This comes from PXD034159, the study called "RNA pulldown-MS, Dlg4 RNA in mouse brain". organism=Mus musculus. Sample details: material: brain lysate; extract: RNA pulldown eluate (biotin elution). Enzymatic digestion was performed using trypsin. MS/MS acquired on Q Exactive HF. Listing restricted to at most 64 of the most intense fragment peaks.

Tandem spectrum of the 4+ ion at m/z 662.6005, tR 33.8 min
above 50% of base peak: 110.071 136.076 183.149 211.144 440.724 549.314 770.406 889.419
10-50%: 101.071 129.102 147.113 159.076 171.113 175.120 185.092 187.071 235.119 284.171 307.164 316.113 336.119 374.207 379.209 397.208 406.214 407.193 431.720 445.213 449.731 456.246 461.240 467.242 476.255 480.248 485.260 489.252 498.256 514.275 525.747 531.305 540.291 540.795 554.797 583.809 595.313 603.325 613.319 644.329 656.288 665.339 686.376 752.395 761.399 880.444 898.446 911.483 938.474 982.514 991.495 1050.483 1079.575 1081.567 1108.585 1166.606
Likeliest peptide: HPLHQPTSPLPLYSPAPQHPPAHK
Probability correct: 99%
Calculated mass: 2646.3819 Da
Mass error: -3.4 ppm
Explained intensity: 73%
Bond coverage: 17 of 23
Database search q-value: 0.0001
From protein: IQ motif and SEC7 domain-containing protein 2 (Iqsec2, Q5DU25)
Position in protein: 1349-1372
Assigned peaks: Imm-Q (101.071), Imm-H (110.071), y1-H2O (129.102), Imm-Y (136.076), y1 (147.113), int PL-CO (183.149), int SP (185.092), int PL (211.144), b2 (235.119), y2 (284.171), b5++ (307.164), int PLY (374.207), int LHQ (379.209), b7-H2O++ (397.208), b7++ (406.214), b8-H2O++ (440.724), b8++ (449.731), y8++ (456.246), int PLYS (461.240), b4 (485.260), b9-H2O++ (489.252), b9++ (498.256), y10++ (540.291), y10++ 13C (540.795), y5 (549.314), b10++ (554.797), y11++ (583.809), b5-H2O (595.313), b11++ (603.325), b5 (613.319), y12++ (665.339), y6 (686.376), y14-H2O++ (761.399), y14++ (770.406), b8-H2O (880.444), b8 (898.446), y8 (911.483), y9 (982.514), y10 (1079.575), b10 (1108.585), y11 (1166.606)